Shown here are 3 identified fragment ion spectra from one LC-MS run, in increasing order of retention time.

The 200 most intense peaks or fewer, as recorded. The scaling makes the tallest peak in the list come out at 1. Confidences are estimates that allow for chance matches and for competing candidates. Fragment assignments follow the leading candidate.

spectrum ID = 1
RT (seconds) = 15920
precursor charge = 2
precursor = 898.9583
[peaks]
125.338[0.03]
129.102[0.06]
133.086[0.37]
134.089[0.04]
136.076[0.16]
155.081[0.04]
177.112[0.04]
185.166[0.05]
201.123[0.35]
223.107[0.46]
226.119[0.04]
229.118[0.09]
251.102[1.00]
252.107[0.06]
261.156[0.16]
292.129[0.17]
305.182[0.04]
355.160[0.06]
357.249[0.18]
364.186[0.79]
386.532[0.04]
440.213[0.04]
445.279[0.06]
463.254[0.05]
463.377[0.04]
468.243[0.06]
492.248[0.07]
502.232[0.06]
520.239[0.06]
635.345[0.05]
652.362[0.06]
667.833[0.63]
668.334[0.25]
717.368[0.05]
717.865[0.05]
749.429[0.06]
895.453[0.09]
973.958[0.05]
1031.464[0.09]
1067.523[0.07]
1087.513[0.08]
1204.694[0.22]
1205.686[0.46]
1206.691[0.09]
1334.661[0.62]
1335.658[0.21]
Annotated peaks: [(305.18, "y3"), (468.24, "y4"), (652.36, "y6"), (895.45, "y9"), (1334.66, "y14"), (667.83, "y14++"), (717.37, "y15++"), (251.10, "b2"), (364.19, "b3"), (463.25, "b4"), (129.10, "y1-H2O"), (635.35, "y6-NH3"), (223.11, "a2"), (155.08, "int. PG"), (201.12, "int. DL-CO"), (229.12, "int. DL"), (292.13, "int. AYG"), (440.21, "int. PGLGD"), (136.08, "Y immonium"), (252.11, "b2 isotope"), (668.33, "y14++ isotope"), (717.87, "y15++ isotope"), (1335.66, "y14 isotope")]
Putative peptide: SYIVPGLGDAGDLAYGTK, 0.90
Protein: uracil phosphoribosyltransferase (TRIADDRAFT_19984, B3RI24)

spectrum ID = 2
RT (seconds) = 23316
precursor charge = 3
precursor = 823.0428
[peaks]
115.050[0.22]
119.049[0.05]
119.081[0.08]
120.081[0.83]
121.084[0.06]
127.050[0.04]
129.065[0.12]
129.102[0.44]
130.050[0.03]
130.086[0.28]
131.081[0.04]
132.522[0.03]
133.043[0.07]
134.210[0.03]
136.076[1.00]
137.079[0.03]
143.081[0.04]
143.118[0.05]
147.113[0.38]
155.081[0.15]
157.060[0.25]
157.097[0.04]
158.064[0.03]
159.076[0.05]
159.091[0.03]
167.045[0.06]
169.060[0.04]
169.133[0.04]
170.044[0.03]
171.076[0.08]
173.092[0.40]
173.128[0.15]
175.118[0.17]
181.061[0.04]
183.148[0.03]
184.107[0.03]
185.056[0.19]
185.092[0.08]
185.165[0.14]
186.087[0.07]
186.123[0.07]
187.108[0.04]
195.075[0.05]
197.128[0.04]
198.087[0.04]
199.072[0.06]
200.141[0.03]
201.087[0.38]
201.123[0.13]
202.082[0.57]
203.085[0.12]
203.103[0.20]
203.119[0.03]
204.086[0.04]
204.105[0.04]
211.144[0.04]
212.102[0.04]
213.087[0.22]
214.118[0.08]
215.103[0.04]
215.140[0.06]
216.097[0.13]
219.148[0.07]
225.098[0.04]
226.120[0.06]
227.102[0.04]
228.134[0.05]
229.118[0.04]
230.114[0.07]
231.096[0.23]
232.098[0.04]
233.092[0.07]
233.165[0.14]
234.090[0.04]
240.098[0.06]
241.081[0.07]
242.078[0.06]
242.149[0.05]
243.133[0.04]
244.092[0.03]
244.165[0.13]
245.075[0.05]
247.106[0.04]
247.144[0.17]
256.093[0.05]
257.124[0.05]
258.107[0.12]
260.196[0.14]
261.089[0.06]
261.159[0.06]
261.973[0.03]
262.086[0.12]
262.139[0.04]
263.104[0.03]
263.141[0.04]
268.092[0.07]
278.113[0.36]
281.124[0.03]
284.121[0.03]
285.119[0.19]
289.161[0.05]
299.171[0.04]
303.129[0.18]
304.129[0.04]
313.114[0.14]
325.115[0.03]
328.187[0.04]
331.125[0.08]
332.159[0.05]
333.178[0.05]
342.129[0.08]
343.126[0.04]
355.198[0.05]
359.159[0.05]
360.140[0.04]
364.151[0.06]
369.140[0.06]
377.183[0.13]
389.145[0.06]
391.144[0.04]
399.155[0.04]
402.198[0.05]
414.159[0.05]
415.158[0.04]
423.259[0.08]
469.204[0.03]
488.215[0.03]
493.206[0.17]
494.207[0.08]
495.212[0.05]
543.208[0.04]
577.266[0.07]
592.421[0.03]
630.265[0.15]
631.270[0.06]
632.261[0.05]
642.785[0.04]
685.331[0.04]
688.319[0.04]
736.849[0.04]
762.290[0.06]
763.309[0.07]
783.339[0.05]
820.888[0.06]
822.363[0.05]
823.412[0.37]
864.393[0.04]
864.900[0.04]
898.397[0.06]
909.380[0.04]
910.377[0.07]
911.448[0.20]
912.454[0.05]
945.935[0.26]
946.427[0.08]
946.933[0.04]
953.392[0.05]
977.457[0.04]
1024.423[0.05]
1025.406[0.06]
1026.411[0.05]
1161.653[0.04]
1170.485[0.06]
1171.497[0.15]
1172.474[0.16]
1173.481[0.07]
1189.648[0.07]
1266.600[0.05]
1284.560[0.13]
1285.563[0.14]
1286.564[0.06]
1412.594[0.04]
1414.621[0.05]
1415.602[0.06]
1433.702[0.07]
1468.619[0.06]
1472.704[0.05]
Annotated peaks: [(147.11, "y1"), (260.20, "y2"), (423.26, "y3"), (911.45, "y7"), (820.89, "y13++"), (864.39, "y14++"), (945.94, "y15++"), (201.09, "b2"), (364.15, "b3"), (577.27, "b5"), (129.10, "y1-H2O"), (130.09, "y1-NH3"), (688.32, "y11-NH3++"), (173.09, "a2"), (377.18, "int. YNV"), (120.08, "F immonium"), (136.08, "Y immonium"), (121.08, "F immonium isotope"), (137.08, "Y immonium isotope"), (864.90, "y14++ isotope"), (912.45, "y7 isotope")]
Putative peptide: AEYNVYSTFQSHEPEFDYLK, 0.90
Protein: Serine/threonine-protein phosphatase 2A 55 kDa regulatory subunit B (TRIADDRAFT_50614, B3S3G1)
Probable co-eluting peptide: SNTEETC[+57.0215]TQELFDFMHC[+57.0215]ADK, charge 3, m/z 821.67; its peaks: b2 202.08, y2 262.14, b3 303.13, y3 333.18, y4 493.21, y5 630.27, y11 1412.59

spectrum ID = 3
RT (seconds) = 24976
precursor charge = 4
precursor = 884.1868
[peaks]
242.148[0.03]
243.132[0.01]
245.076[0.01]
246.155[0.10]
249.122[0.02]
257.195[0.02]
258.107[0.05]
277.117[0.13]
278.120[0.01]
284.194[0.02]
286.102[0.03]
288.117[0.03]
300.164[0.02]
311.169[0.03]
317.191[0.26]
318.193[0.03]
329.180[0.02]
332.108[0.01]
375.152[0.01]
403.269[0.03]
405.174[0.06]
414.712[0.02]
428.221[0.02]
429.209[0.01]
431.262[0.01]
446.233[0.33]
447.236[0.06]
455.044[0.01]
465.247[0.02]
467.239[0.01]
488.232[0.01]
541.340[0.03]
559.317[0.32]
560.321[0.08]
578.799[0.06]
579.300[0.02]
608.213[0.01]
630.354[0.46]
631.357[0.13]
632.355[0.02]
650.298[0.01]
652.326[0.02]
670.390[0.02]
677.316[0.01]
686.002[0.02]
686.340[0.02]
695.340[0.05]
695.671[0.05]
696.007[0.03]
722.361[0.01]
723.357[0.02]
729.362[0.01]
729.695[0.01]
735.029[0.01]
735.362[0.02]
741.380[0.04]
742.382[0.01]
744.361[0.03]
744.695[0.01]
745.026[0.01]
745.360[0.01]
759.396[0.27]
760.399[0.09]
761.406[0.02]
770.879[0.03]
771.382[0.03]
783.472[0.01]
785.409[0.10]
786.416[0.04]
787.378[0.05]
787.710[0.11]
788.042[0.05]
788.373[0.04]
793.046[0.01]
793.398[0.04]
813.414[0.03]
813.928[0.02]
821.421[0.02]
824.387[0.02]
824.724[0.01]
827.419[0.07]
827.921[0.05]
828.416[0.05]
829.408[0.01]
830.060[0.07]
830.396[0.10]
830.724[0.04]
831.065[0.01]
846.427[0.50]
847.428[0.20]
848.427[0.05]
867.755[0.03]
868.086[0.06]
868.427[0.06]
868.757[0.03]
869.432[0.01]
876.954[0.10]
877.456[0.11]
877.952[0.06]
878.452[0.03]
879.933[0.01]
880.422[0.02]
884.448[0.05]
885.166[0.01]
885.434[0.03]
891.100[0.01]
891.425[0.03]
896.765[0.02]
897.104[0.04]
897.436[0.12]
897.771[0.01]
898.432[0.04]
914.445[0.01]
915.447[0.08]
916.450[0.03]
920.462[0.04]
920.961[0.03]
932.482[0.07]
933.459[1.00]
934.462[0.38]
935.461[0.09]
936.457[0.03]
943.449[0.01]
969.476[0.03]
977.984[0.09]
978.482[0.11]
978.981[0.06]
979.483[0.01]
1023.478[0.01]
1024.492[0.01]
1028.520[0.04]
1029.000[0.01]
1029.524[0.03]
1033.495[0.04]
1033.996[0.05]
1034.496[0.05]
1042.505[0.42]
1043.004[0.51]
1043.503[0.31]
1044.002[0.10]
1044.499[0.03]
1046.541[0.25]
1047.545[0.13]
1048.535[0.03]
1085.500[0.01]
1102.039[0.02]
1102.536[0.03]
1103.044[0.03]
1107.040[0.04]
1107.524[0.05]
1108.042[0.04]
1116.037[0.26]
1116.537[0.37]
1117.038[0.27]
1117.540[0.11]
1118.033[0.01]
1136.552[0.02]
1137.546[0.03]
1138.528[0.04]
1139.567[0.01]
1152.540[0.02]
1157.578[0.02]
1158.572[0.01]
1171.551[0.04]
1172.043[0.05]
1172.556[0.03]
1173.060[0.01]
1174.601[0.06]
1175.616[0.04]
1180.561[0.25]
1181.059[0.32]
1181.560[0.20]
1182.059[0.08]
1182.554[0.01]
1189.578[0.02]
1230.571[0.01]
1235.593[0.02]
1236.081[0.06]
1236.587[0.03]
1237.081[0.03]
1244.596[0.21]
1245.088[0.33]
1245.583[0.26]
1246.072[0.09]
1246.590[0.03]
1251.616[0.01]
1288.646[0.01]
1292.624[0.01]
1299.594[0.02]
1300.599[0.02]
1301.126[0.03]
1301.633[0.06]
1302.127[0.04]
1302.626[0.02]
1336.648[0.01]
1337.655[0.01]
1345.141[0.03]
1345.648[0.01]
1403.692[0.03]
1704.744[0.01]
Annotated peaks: [(246.16, "y2"), (317.19, "y3"), (446.23, "y4"), (559.32, "y5"), (630.35, "y6"), (759.40, "y7"), (846.43, "y8"), (933.46, "y9"), (1046.54, "y10"), (1174.60, "y11"), (652.33, "y12++"), (868.09, "y23+++"), (257.20, "b2"), (541.34, "b5"), (670.39, "b6"), (785.41, "b7"), (932.48, "b8"), (1403.69, "b12"), (770.88, "b13++"), (827.42, "b14++"), (876.95, "b15++"), (920.46, "b16++"), (977.98, "b17++"), (1042.51, "b18++"), (695.34, "b18+++"), (1116.04, "b19++"), (744.36, "b19+++"), (1180.56, "b20++"), (787.38, "b20+++"), (1244.60, "b21++"), (830.06, "b21+++"), (1301.13, "b22++"), (867.76, "b22+++"), (896.77, "b23+++"), (300.16, "y3-NH3"), (428.22, "y4-H2O"), (429.21, "y4-NH3"), (741.38, "y7-H2O"), (829.41, "y8-NH3"), (414.71, "y8-H2O++"), (1157.58, "y11-NH3"), (578.80, "y11-H2O++"), (915.45, "b8-NH3"), (969.48, "b17-NH3++"), (1033.50, "b18-H2O++"), (1107.04, "b19-H2O++"), (1107.52, "b19-NH3++"), (1171.55, "b20-H2O++"), (1235.59, "b21-H2O++"), (1236.08, "b21-NH3++"), (1292.62, "b22-NH3++"), (879.93, "prec-NH3++++"), (242.15, "int. QL"), (243.13, "int. LE"), (245.08, "int. ED"), (249.12, "int. EF-CO"), (258.11, "int. EQ"), (277.12, "int. EF"), (288.12, "int. SEA"), (311.17, "int. QLS-H2O"), (329.18, "int. QLS"), (332.11, "int. SDE"), (375.15, "int. SSEA"), (405.17, "int. FEQ"), (722.36, "int. PTC[+57.0215]IHL"), (278.12, "int. EF isotope"), (318.19, "y3 isotope"), (447.24, "y4 isotope"), (560.32, "y5 isotope"), (579.30, "y11-H2O++ isotope"), (631.36, "y6 isotope"), (632.36, "y6 2nd isotope"), (695.67, "b18+++ isotope"), (696.01, "b18+++ 2nd isotope"), (742.38, "y7-H2O isotope"), (744.70, "b19+++ isotope"), (745.03, "b19+++ 2nd isotope"), (745.36, "b19+++ 3rd isotope"), (760.40, "y7 isotope"), (761.41, "y7 2nd isotope"), (771.38, "b13++ isotope"), (786.42, "b7 isotope"), (787.71, "b20+++ isotope"), (788.04, "b20+++ 2nd isotope"), (788.37, "b20+++ 3rd isotope"), (827.92, "b14++ isotope"), (828.42, "b14++ 2nd isotope"), (830.40, "b21+++ isotope"), (830.72, "b21+++ 2nd isotope"), (831.07, "b21+++ 3rd isotope"), (847.43, "y8 isotope"), (848.43, "y8 2nd isotope"), (868.43, "y23+++ isotope"), (868.76, "y23+++ 2nd isotope"), (877.46, "b15++ isotope"), (877.95, "b15++ 2nd isotope"), (878.45, "b15++ 3rd isotope"), (897.10, "b23+++ isotope"), (916.45, "b8-NH3 isotope"), (920.96, "b16++ isotope"), (934.46, "y9 isotope"), (935.46, "y9 2nd isotope"), (936.46, "y9 3rd isotope"), (978.48, "b17++ isotope"), (978.98, "b17++ 2nd isotope"), (979.48, "b17++ 3rd isotope"), (1034.00, "b18-H2O++ isotope"), (1034.50, "b18-H2O++ 2nd isotope"), (1043.00, "b18++ isotope"), (1043.50, "b18++ 2nd isotope"), (1044.00, "b18++ 3rd isotope"), (1047.55, "y10 isotope"), (1116.54, "b19++ isotope"), (1117.04, "b19++ 2nd isotope"), (1117.54, "b19++ 3rd isotope"), (1158.57, "y11-NH3 isotope"), (1172.04, "b20-H2O++ isotope"), (1181.06, "b20++ isotope"), (1181.56, "b20++ 2nd isotope"), (1182.06, "b20++ 3rd isotope"), (1236.59, "b21-NH3++ isotope"), (1237.08, "b21-NH3++ 2nd isotope"), (1245.09, "b21++ isotope"), (1245.58, "b21++ 2nd isotope"), (1301.63, "b22++ isotope"), (1302.13, "b22++ 2nd isotope"), (1302.63, "b22++ 3rd isotope")]
Putative peptide: KKANVEDFPTC[+57.0215]IHLVSDEFEQLSSEALEAAR, 0.99
Protein: Ribosomal protein L10e/L16 domain-containing protein (TRIADDRAFT_63086, B3RMZ0)

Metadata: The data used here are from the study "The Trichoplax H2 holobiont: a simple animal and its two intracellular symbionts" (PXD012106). The sample material stems from Trichoplax sp. H2. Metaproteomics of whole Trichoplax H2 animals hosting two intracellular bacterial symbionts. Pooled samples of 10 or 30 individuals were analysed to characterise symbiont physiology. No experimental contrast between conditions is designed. Sample details: material: whole animals. Cleaved with trypsin. Instrument and fragmentation method: Q Exactive, HCD.